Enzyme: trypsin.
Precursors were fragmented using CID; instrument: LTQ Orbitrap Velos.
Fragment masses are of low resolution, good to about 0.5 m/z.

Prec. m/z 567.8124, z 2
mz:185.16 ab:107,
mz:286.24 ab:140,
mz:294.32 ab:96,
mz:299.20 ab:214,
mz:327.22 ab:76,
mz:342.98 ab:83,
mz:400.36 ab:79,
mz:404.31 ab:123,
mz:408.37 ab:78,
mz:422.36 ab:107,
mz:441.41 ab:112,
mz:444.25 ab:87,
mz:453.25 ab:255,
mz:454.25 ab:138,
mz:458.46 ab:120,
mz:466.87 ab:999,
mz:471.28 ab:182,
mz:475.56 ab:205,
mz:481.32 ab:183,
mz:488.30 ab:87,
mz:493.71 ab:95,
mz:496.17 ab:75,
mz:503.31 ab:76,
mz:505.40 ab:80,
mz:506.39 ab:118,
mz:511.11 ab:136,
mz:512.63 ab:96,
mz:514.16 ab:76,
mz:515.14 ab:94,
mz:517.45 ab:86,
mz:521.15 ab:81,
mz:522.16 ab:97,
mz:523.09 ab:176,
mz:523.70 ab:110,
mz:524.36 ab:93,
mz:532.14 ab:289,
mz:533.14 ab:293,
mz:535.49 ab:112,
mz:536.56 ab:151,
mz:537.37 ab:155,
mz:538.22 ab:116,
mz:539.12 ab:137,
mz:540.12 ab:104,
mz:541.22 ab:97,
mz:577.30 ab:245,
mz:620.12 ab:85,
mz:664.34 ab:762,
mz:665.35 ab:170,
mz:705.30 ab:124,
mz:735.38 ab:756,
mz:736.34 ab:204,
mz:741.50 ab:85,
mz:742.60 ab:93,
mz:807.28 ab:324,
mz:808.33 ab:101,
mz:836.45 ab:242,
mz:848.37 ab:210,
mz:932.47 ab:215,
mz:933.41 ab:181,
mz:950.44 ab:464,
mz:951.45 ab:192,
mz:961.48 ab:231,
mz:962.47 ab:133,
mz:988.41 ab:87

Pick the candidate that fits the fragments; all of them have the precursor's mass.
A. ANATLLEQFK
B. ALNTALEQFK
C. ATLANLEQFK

Result: B, ALNTALEQFK. b and y ions matched in the spectrum: 7 for A, 13 for B and 9 for C.

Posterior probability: 99%
Annotation:
ion	m/z
y(2)+	294.32
y(3)+	422.36
y(5)+	664.34
y(6)+	735.38
y(7)+	836.45
y(8)+	950.44
b(2)+	185.16
b(3)+	299.20
b(4)+	400.36
b(5)+	471.28
b(9)+	988.41
y(8)-H2O+	932.47
y(8)-H2O++	466.87
b(5)-H2O+	453.25
y(5)+ isotope	665.35
y(6)+ isotope	736.34
y(8)+ isotope	951.45